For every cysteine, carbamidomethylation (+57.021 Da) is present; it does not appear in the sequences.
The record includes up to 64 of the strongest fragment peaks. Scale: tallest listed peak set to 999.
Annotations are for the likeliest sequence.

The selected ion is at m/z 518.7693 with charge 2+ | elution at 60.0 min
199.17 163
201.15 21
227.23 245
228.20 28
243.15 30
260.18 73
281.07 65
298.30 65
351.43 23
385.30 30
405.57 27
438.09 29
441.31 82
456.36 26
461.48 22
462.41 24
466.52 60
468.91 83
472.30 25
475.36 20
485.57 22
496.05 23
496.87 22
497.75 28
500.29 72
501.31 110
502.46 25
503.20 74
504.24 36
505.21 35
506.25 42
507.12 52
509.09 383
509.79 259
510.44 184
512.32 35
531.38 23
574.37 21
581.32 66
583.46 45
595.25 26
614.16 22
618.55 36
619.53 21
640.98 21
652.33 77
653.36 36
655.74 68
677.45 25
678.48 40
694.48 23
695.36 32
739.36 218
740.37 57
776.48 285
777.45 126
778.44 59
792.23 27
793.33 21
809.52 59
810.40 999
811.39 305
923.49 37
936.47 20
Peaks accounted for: 581.32 -> y5 | 652.33 -> y6 +A | 739.36 -> y7 +S | 810.40 -> y8 +A | 923.49 -> y9 +L | 227.23 -> b2 +IL | 298.30 -> b3 +A | 385.30 -> b4 +S | 456.36 -> b5 +A | 199.17 -> a2 | 509.79 -> p-H2O++ | 653.36 -> y6 isotope | 740.37 -> y7 isotope | 811.39 -> y8 isotope
Best hit: ILASADDFGK
Estimated probability: 99%
Formula: C46H73N11O16
Monoisotopic mass: 1035.5237 Da
Matched intensity: 48%
Bond coverage: 5 of 9
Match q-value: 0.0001
Protein: Echinoderm microtubule-associated protein-like 1 (CGI_10005339, K1PWP8)
Species: Magallana gigas
Observed mass: 1035.524 Da

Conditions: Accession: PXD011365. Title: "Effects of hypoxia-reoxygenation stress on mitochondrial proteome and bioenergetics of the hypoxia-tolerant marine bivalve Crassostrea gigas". The sample was sourced from Magallana gigas. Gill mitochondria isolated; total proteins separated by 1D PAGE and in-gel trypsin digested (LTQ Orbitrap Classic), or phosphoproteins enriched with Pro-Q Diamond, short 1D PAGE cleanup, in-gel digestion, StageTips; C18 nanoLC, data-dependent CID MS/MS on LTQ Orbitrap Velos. Sample details: material: gill mitochondria; extract: phosphoprotein-enriched mitochondrial proteins. The digest was prepared with trypsin. Frag. method: CID. The fragment scans are low resolution (about ±0.5 m/z).